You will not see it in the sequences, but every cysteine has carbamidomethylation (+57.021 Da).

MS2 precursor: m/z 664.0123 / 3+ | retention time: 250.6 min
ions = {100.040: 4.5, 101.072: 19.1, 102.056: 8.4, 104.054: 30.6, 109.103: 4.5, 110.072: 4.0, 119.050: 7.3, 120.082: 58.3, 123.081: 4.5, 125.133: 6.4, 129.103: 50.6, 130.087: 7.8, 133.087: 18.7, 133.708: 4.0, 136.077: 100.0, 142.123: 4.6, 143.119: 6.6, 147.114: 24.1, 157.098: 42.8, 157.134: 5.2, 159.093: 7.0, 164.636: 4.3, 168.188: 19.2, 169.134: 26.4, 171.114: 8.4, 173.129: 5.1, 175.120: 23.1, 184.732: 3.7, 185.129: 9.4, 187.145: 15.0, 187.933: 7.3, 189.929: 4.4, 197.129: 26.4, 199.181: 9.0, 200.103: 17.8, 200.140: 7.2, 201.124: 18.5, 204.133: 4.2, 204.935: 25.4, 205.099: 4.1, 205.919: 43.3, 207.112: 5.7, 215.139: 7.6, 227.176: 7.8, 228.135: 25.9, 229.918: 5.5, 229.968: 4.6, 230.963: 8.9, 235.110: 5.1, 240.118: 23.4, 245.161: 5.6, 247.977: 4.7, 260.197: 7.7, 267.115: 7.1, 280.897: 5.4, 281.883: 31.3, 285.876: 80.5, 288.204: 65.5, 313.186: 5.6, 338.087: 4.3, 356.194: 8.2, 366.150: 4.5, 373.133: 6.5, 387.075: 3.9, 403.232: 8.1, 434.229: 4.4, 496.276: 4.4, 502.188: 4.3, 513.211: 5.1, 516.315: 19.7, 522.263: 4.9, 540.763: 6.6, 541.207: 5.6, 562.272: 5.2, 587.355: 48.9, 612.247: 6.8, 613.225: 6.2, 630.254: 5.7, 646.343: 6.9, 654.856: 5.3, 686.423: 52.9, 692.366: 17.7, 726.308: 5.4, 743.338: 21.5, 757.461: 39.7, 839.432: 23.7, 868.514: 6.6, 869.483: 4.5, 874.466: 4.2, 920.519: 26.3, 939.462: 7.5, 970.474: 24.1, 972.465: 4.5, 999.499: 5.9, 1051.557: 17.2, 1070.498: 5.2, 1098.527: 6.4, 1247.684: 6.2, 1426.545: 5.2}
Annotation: 175.120 is y1 +R; 288.204 is y2 +L; 403.232 is y3 +D; 516.315 is y4 +L; 587.355 is y5 +A; 686.423 is y6 +V; 757.461 is y7 +A; 920.519 is y8 +Y; 1051.557 is y9 +M; 1247.684 is y11 +PV; 373.133 is b3 +EEN; 630.254 is b5 +WA; 743.338 is b6 +L; 939.462 is b8 +PV; 1070.498 is b9 +M; 541.207 is b4-H2O; 612.247 is b5-H2O; 613.225 is b5-NH3; 726.308 is b6-NH3; 102.056 is a1; 366.150 is int(MYA); 562.272 is int(PVMYA); 104.054 is imm(M); 136.077 is imm(Y); 159.093 is imm(W)
Peptide matches: {"EENWALPVMYAVALDLR": 0.99}
Modified residues: none
Precursor error: +6.1 ppm
Cleavages seen: 12 of 16
Source protein: PCI domain-containing protein 2 (PCID2, Q5JVF3)
Position in protein: 100-116
Species: Homo sapiens

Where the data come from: Species: Homo sapiens. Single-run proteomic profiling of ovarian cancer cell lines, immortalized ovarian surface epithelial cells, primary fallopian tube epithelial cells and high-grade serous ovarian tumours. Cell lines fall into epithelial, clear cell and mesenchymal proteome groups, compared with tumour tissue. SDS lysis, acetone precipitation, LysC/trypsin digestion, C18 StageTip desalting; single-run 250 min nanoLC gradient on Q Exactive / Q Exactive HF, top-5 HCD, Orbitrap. Protease: trypsin. MS2 fragmentation method: HCD.